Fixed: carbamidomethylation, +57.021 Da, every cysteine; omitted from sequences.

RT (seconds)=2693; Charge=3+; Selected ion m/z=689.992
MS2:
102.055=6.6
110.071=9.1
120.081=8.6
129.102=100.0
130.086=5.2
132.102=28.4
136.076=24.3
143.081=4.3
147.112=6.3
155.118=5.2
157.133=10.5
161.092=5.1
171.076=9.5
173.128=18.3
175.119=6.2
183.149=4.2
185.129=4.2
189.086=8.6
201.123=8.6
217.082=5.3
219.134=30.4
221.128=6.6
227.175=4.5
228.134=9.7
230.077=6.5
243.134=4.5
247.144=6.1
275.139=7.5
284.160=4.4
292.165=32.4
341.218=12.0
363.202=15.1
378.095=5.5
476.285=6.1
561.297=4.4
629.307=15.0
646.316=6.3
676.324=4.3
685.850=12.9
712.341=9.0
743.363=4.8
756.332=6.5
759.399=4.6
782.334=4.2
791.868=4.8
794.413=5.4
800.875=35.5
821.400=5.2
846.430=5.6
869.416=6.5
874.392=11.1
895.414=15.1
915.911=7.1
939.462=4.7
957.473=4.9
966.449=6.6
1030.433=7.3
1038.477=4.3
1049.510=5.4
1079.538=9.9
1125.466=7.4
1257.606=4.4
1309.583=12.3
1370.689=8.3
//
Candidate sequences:
1. HFIEQGIN(deam)VCLCQSYAK (prob. 35%)
2. HFIEQGINVCLCQ(deam)SYAK (prob. 5%)
Same sequence; the site is what is uncertain.
Neutral mass: 2066.954 Da
Annotation (best match):
y(1): 147.112
y(6): 756.332
y(7): 869.416
b(6): 712.341
y(1)-H2O: 129.102
y(1)-NH3: 130.086
y(2)-NH3: 201.123
y(3)-H2O: 363.202
immonium E: 102.055
immonium H: 110.071
immonium F: 120.081
immonium Y: 136.076

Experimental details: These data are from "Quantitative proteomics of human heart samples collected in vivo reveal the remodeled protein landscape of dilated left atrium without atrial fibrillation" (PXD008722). Origin (species): Homo sapiens. Sample conditions: material: right atrium biopsy; clinical group: mitral valve regurgitation; fraction: 8. Enzyme: trypsin. Acquisition details: instrument Q Exactive, fragmentation HCD.